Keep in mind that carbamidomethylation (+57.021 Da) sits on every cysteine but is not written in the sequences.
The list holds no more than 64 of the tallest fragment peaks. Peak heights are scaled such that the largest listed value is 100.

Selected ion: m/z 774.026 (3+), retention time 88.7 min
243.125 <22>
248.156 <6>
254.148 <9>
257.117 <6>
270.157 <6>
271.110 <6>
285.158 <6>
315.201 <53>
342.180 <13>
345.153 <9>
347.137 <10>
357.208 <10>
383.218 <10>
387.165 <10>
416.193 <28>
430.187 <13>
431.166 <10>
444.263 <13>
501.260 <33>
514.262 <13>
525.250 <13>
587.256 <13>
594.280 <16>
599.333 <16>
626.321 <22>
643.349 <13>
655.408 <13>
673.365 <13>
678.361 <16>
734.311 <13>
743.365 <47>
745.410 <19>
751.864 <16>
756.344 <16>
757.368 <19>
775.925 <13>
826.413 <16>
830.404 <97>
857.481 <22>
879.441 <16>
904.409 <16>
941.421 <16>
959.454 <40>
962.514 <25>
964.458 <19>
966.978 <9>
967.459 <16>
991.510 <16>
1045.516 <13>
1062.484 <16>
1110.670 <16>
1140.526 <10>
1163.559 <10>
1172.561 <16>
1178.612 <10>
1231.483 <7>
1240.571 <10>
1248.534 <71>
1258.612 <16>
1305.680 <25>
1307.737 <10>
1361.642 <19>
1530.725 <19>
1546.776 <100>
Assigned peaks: y3 = 315.201 | b4 = 416.193 | y5 = 501.260 | b6 = 626.321 | y8 = 743.365 | b7 = 757.368 | y9 = 830.404 | b8 = 904.409 | y10-H2O = 941.421 | y10 = 959.454 | b10 = 1062.484 | y13-H2O = 1240.571 | b12 = 1248.534 | y13 = 1258.612 | b13 = 1361.642
Peptide candidates:
#1 MGINPIMM[Oxidation]SAGELESGNAGEPAK (confidence 85%)
#2 MGINPIM[Oxidation]MSAGELESGNAGEPAK (confidence 10%)
Chemical formula: C95H158N26O35S3; Intensity explained: 41%; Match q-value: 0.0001; Precursor neutral mass: 2319.056 Da; Stretches of unproven order: M1-N4, P5-I6, S9-A10, G11-E12, G16-A18, G19-E20, P21-K23

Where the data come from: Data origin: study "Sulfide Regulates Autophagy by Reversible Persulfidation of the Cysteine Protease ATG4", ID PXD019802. The origin of the sample is Arabidopsis thaliana. Sample conditions: genotype: wild type; material: leaf; treatment: abscisic acid; time: 3 h; medium: soil; extract: persulfidated proteins (tag-switch, streptavidin enrichment). Enzyme used for proteolysis: trypsin. MS used: TripleTOF 5600.